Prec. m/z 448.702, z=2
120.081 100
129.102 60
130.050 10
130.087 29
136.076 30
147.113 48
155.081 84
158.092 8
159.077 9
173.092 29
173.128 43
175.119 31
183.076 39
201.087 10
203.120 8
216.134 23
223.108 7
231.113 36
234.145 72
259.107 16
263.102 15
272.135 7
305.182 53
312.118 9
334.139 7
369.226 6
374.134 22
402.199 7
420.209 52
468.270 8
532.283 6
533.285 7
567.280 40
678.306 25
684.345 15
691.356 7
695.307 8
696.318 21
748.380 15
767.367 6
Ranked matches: {"EAEFDASK": "99%"}
Modifications: none
Calculated monoisotopic mass: 895.3923 Da
Matched intensity: 63%
Backbone bonds with an ion: 6 of 7
Order not shown by the fragments: E1-A2
Fragment annotation:
immonium F	120.081
y1-H2O	129.102
y1-NH3	130.087
y1	147.113
AS internal	159.077
a2	173.092
b2-H2O	183.076
b2	201.087
y2-H2O	216.134
y2	234.145
FD internal	263.102
y3	305.182
b3-H2O	312.118
FDA internal	334.139
y4-H2O	402.199
y4	420.209
y5	567.280
y6-H2O	678.306
y6	696.318

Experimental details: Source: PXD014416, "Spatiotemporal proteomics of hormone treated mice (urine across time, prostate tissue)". The biological material was derived from Mus musculus. The sample was digested using trypsin. Instrument: Q Exactive (fragmentation by HCD).